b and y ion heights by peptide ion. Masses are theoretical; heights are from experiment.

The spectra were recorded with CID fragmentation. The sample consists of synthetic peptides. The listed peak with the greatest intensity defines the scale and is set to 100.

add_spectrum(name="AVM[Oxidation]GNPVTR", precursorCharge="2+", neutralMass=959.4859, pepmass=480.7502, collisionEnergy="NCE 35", mz_values=[171.1128, 175.1190, 236.6475, 276.1666, 293.6690, 318.1482, 322.1797, 375.1697, 375.2350, 395.6974, 445.2317, 472.2878, 489.2126, 586.2654, 586.3307, 643.3522, 685.3338, 786.3815, 790.3876], intensity_values=[5, 4, 1, 6, 1, 13, 1, 3, 3, 100, 8, 48, 6, 6, 6, 38, 2, 2, 27], annotation=["b2", "y1", "y4^2", "y2", "y5^2", "b3", "y6^2", "b4", "y3", "y7^2", "y8^2", "y4", "b5", "b6", "y5", "y6", "b7", "b8", "y7"])

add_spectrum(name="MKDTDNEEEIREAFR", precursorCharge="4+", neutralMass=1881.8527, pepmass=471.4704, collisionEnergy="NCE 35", mz_values=[161.5973, 175.1190, 188.0885, 197.1159, 260.1427, 261.6372, 296.1258, 307.5031, 322.1874, 339.6877, 350.5173, 353.1472, 375.1697, 393.2245, 393.5315, 396.2298, 417.6685, 431.5458, 460.7511, 476.2173, 482.1898, 497.5524, 503.5707, 522.2671, 525.2723, 541.9130, 546.7111, 584.6113, 589.7936, 591.2443, 603.2532, 646.8151, 678.3682, 681.3037, 704.3286, 705.2872, 745.8250, 754.8524, 781.3436, 812.3659, 834.3298, 920.4948, 963.3724, 1092.4150], intensity_values=[1, 1, 1, 1, 4, 1, 8, 1, 4, 8, 3, 4, 2, 6, 6, 44, 16, 15, 65, 2, 3, 3, 3, 3, 82, 5, 8, 100, 65, 20, 2, 25, 1, 1, 4, 4, 2, 1, 1, 3, 2, 1, 1, 1], annotation=["y2^2", "y1", "b3^2", "y3^2", "b2", "y4^2", "b5^2", "y7^3", "y2", "y5^2", "y8^3", "b6^2", "b3", "y3", "y9^3", "y6^2", "b7^2", "y10^3", "y7^2", "b4", "b8^2", "b12^3", "y12^3", "y4", "y8^2", "y13^3", "b9^2", "y14^3", "y9^2", "b5", "b10^2", "y10^2", "y5", "b11^2", "y11^2", "b6", "b12^2", "y12^2", "b13^2", "y13^2", "b7", "y7", "b8", "b9"])

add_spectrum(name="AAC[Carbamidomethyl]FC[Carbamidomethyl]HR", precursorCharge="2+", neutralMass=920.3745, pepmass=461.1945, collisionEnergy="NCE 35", mz_values=[143.0815, 175.1190, 303.1122, 310.1421, 312.1779, 374.1387, 390.1574, 425.6760, 472.2085, 610.2112, 619.2769, 747.2701, 779.3076], intensity_values=[1, 10, 22, 2, 12, 9, 100, 34, 30, 1, 39, 10, 22], annotation=["b2", "y1", "b3", "y4^2", "y2", "b6^2", "y5^2", "y6^2", "y3", "b5", "y4", "b6", "y5"])

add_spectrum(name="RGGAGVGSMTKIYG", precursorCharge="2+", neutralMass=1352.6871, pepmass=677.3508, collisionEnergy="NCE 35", mz_values=[214.1299, 239.1026, 271.1513, 278.1535, 321.6695, 342.1884, 352.1867, 387.1898, 399.2099, 400.2046, 428.7153, 437.7136, 478.2495, 480.2816, 498.2783, 501.7611, 542.2788, 555.2997, 558.3032, 581.3293, 639.8348, 642.3318, 712.3698, 773.3723, 799.4019, 856.4233, 874.4200, 955.4918, 1002.5150, 1012.5132, 1083.5503, 1115.5990, 1140.5718, 1197.5933], intensity_values=[1, 1, 1, 1, 1, 1, 1, 3, 1, 1, 2, 2, 1, 3, 5, 3, 1, 3, 100, 2, 42, 6, 1, 12, 1, 4, 24, 1, 19, 1, 1, 1, 1, 1], annotation=["b2", "y2", "b3", "b7^2", "b8^2", "b4", "y3", "b9^2", "b5", "y7^2", "y8^2", "b10^2", "y9^2", "y4", "b6", "b11^2", "y11^2", "b7", "b12^2", "y5", "b13^2", "b8", "y6", "b9", "y7", "y8", "b10", "y9", "b11", "y10", "y11", "b12", "y12", "y13"])

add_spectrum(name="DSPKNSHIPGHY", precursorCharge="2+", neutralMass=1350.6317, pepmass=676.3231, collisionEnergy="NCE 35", mz_values=[203.0663, 300.1190, 315.1481, 319.1401, 362.1823, 376.1616, 383.6776, 405.6983, 428.2140, 462.7198, 473.2143, 517.2567, 526.7672, 575.2936, 585.7861, 586.2984, 618.8096, 629.2889, 723.3573, 766.3478, 810.3893, 879.4319, 924.4323, 976.4847, 1033.5061, 1052.5272, 1149.5800, 1170.5651], intensity_values=[1, 1, 1, 15, 1, 4, 1, 1, 1, 1, 100, 1, 3, 48, 26, 29, 50, 2, 4, 11, 6, 90, 9, 2, 4, 2, 2, 1], annotation=["b2", "b3", "b6^2", "y2", "y6^2", "y3", "b7^2", "y7^2", "b4", "y8^2", "y4", "b10^2", "y9^2", "y10^2", "b11^2", "y5", "y11^2", "b6", "y6", "b7", "y7", "b8", "y8", "b9", "b10", "y9", "y10", "b11"])

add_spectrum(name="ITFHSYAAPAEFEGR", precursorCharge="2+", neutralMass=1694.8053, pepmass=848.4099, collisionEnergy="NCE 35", mz_values=[361.1830, 362.2074, 403.1956, 474.2327, 499.2664, 508.2514, 530.2665, 586.2984, 599.2804, 637.2940, 667.8098, 708.3311, 741.3441, 749.3617, 761.3541, 791.8679, 805.3839, 820.3988, 876.4210, 891.4359, 947.4581, 988.4887, 1059.5258, 1110.5215, 1188.5684, 1197.5535, 1334.6124, 1335.6368, 1464.6794, 1481.6808, 1521.7009, 1582.7285], intensity_values=[1, 1, 1, 1, 11, 9, 2, 12, 1, 4, 38, 4, 25, 15, 1, 9, 100, 25, 57, 45, 59, 1, 2, 55, 6, 67, 6, 5, 5, 1, 2, 1], annotation=["y3", "b3", "y7^2", "y9^2", "b4", "y4", "b10^2", "b5", "y11^2", "y5", "y12^2", "y6", "y13^2", "b6", "b14^2", "y14^2", "y7", "b7", "y8", "b8", "y9", "b9", "b10", "y10", "b11", "y11", "y12", "b12", "b13", "y13", "b14", "y14"])

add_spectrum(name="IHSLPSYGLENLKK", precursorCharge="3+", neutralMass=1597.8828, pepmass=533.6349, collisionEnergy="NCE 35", mz_values=[169.5948, 226.1368, 251.1503, 274.6632, 275.2078, 316.1923, 318.1792, 338.1823, 372.7343, 388.2918, 401.2451, 428.2216, 451.2664, 482.7767, 502.3347, 526.2928, 548.3191, 549.2849, 574.8192, 606.3064, 631.3611, 631.3774, 635.3511, 662.8484, 674.8772, 726.8959, 743.4066, 744.4614, 798.4145, 801.4828, 855.4359, 964.5462, 968.5200, 1051.5782, 1097.5626, 1148.6310, 1211.6055, 1261.7151, 1324.6896, 1348.7471], intensity_values=[1, 1, 20, 1, 2, 1, 1, 2, 2, 1, 6, 3, 2, 5, 6, 1, 1, 1, 20, 1, 19, 19, 4, 2, 100, 2, 7, 5, 1, 8, 3, 1, 1, 1, 1, 2, 1, 1, 1, 1], annotation=["b3^2", "b4^2", "b2", "b5^2", "y2", "y5^2", "b6^2", "b3", "y6^2", "y3", "y7^2", "b8^2", "b4", "y8^2", "y4", "y9^2", "b5", "b10^2", "y10^2", "b11^2", "y11^2", "y5", "b6", "b12^2", "y12^2", "b13^2", "y13^2", "y6", "b7", "y7", "b8", "y8", "b9", "y9", "b10", "y10", "b11", "y11", "b12", "y12"])

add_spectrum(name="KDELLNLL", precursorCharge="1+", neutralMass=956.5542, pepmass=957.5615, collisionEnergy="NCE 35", mz_values=[359.2289, 373.1718, 472.3130, 486.2558, 585.3970, 599.3399, 713.3828, 714.4396, 826.4669, 829.4666], intensity_values=[1, 2, 1, 7, 3, 32, 16, 4, 100, 1], annotation=["y3", "b3", "y4", "b4", "y5", "b5", "b6", "y6", "b7", "y7"])